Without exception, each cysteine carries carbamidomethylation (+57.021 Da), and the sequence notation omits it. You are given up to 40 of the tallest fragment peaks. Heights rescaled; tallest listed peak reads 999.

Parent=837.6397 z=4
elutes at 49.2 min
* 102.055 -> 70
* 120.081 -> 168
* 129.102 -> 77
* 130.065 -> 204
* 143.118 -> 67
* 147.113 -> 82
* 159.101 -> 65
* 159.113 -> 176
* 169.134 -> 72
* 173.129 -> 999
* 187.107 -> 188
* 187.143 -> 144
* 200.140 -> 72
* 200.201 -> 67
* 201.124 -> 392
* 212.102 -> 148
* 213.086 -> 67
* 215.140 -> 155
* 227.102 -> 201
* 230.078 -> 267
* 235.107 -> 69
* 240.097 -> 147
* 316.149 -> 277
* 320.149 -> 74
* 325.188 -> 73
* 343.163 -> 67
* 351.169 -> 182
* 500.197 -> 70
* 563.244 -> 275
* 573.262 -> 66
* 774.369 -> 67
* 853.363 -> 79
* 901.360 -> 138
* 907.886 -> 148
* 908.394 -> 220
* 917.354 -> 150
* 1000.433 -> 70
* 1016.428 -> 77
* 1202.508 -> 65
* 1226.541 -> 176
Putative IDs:
* SLDFNTLVDNISVDPETGDLWVGCHPN(deam)GM(ox)K (confidence 90%)
Elemental formula: C144H219N37O51S2
Theoretical neutral mass: 3346.5122 Da
Matched intensity: 76%
Protein match: Serum paraoxonase/arylesterase 1 (PON1, P27169)
Protein's organism: Homo sapiens
Observed mass: 3346.530 Da
Order not fixed by the main ion series: S1-L2, F4-D14, P15-L20, G23-H25, P26-N27, G28-M29
Peaks accounted for: 147.11 = y_1 +K | 351.17 = y_3 +GM(ox) | 563.24 = y_5 +PN(deam) | 917.35 = y_8 +GCH | 1016.43 = y_9 +V | 1202.51 = y_10 +W | 907.89 = y_16^2+ | 201.12 = b_2 +SL | 316.15 = b_3 +D | 129.10 = y_1-18 | 853.36 = y_8-64 | 500.20 = y_9-17^2+ | 774.37 = b_7-17 | 173.13 = a_2 | 159.11 = SV-28 internal | 187.11 = SV internal | 187.14 = TL-28 internal | 213.09 = DP internal | 215.14 = TL internal | 227.10 = PE internal | 230.08 = DN internal | 343.16 = DNI internal | 102.06 = immonium E | 120.08 = immonium F | 908.39 = y_16^2+ isotope

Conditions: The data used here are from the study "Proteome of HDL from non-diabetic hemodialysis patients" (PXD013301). Sample origin: Homo sapiens. The sample: material: HDL from plasma; clinical group: healthy control (potential kidney donor). The protease here was trypsin. The peptides were measured on Q Exactive.